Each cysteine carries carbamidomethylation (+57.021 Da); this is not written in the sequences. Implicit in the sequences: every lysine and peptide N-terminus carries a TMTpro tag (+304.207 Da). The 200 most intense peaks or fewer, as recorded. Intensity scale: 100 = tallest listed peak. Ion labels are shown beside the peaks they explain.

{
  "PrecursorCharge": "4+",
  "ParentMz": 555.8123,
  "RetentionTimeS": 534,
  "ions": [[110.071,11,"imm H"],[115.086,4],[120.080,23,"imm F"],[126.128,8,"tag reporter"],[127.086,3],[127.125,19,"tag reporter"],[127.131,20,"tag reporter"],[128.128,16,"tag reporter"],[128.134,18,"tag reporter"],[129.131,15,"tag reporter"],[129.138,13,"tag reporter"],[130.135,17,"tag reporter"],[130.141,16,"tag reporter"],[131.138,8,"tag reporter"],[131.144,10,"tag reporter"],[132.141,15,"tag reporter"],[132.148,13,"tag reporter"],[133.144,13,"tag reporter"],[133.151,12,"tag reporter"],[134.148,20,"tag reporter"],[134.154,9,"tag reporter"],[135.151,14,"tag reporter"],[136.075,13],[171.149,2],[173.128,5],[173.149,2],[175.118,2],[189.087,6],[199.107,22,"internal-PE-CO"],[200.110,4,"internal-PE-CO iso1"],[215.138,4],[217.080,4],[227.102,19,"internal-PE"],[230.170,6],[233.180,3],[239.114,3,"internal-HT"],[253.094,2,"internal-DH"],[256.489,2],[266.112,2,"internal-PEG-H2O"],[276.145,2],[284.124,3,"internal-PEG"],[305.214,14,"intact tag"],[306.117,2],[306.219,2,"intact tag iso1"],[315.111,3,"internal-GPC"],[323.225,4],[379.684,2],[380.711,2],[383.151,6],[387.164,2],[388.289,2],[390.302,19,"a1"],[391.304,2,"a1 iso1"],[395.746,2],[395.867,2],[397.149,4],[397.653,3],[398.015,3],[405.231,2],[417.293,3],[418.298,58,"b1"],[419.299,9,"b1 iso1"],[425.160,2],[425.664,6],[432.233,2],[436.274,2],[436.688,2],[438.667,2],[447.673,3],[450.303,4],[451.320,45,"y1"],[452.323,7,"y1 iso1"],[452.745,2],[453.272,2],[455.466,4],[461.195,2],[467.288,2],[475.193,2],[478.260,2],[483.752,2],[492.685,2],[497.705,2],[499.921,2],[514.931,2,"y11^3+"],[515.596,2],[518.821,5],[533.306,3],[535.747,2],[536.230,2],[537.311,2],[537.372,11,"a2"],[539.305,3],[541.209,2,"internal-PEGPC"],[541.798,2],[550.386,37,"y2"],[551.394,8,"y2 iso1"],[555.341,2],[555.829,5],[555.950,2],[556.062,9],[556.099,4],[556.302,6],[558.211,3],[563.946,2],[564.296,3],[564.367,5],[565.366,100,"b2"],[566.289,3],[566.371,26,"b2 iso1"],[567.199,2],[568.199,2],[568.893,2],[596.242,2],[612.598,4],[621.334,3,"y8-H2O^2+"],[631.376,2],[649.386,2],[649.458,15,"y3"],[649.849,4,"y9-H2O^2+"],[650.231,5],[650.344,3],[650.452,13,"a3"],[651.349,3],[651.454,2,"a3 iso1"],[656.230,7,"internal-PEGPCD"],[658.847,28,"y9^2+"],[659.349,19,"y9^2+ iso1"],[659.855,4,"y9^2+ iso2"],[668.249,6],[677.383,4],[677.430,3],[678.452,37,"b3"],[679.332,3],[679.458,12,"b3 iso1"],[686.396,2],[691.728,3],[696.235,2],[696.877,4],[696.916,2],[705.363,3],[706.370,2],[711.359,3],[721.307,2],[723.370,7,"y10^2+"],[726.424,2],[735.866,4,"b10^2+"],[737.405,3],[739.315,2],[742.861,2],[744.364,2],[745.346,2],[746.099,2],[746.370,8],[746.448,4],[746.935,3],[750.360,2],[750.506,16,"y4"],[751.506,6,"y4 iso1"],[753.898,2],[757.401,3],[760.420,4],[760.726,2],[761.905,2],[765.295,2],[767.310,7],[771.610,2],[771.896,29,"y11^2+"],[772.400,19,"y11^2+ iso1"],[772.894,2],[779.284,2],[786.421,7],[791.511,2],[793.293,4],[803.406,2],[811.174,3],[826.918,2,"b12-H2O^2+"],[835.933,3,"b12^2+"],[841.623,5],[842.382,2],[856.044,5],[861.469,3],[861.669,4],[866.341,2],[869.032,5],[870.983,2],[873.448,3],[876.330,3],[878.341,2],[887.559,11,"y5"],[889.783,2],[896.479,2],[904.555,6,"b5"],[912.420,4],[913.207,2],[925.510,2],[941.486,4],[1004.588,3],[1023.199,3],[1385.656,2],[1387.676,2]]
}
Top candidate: LFLPEGPCDHTVVK
Reliability: 99%
Mods: only the fixed ones
Chemical formula: C89[13C]14H164N20[15N]4O27S
Calculated mass: 2219.2270 Da
Intensity explained: 69%
Backbone bonds with an ion: 10 of 13
Organism: Homo sapiens
Stretches of unproven order: G6-D9

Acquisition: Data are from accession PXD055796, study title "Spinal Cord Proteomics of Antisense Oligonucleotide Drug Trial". Species of origin: Homo sapiens. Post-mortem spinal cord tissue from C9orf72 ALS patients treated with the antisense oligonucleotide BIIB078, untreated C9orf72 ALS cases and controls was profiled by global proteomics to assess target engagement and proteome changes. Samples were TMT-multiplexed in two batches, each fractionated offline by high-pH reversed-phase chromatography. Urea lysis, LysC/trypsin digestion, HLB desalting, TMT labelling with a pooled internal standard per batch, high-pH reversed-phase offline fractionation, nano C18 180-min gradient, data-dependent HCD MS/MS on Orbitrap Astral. Sample details: run type: fraction series; material: spinal cord tissue; extract: high-pH reversed-phase peptide fraction; fraction: 06. Enzyme: trypsin. The measurements used Orbitrap Astral as the mass spectrometer and HCD for fragmentation.